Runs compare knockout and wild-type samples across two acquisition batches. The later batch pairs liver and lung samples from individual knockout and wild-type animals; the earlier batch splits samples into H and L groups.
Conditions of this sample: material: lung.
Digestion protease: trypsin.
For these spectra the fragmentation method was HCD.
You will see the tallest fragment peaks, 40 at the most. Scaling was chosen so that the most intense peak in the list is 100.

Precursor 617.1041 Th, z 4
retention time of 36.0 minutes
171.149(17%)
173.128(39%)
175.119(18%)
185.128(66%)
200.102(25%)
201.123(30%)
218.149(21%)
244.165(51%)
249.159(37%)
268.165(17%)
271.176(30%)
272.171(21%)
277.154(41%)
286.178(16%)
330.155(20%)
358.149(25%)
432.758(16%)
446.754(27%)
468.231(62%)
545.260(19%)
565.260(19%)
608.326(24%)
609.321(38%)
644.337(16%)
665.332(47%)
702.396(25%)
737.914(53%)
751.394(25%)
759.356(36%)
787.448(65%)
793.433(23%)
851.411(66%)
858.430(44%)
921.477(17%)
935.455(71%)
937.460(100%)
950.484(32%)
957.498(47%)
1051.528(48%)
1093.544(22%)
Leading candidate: ALH[Carbamidomethyl]ASGAKVVAVTRTNSDLVSLAK (long shot); else [Carbamidomethyl]-ALHASGAKVVAVTRTNSDLVSLAK (long shot)
The doubt is over which residue is modified.
Observed mass: 2464.387 Da
Labelled peaks for the leading candidate: {"b2": 185.128, "y2-NH3": 201.123, "y2": 218.149, "b9^2": 446.754, "b7": 665.332, "y13^2": 702.396, "y14^2": 737.914, "y15^2": 787.448, "b8": 793.433}